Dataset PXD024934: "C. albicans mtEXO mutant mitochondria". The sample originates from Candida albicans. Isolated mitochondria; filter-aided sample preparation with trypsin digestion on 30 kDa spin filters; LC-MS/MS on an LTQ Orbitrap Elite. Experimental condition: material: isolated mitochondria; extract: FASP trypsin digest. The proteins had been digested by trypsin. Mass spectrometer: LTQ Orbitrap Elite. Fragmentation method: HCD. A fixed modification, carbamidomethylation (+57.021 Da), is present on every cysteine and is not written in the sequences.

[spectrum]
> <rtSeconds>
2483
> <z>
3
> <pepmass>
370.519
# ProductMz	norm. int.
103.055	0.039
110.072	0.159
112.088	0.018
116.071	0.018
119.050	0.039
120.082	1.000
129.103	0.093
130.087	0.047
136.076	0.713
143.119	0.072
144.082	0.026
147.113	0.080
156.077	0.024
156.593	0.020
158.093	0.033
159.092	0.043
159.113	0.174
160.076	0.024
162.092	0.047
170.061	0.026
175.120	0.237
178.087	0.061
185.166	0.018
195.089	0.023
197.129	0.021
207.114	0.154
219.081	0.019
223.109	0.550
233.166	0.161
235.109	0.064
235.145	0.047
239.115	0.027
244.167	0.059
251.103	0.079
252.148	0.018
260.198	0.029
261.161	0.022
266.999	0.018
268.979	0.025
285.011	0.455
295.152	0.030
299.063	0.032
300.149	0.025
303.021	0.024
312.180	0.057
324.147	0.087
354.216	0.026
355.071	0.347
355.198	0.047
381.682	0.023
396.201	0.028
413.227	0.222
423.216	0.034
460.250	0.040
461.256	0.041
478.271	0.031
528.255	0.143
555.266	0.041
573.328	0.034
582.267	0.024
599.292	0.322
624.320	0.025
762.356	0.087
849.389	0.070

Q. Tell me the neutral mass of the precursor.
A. 1108.535 Da. Working: subtract the proton mass 1.00728 from the m/z, then multiply by 3.

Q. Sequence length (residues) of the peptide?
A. Length: 9 residues.

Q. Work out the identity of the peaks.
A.
175.120: y1 +R
312.180: y2 +H
156.593: y2++
413.227: y3 +T
528.255: y4 +D
599.292: y5 +A
300.149: y5++
762.356: y6 +Y
381.682: y6++
849.389: y7 +S
261.161: b2 +LF
158.093: y1-NH3
295.152: y2-NH3
396.201: y3-NH3
582.267: y5-NH3
233.166: a2
207.114: FS-CO internal
223.109: SY-CO internal
235.109: FS internal
239.115: TH internal
251.103: SY internal
110.072: immonium H
112.088: immonium R-NH3
120.082: immonium F
136.076: immonium Y

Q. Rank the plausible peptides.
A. {"LFSYADTHR": "99%"}

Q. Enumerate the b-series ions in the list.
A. b2.

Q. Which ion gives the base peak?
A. The m/z 120.082 peak is immonium F, meaning the immonium ion of phenylalanine.

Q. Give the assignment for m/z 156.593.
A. The annotation at m/z 156.593 is y2++, which stands for the last 2 residues (HR), charge 2+.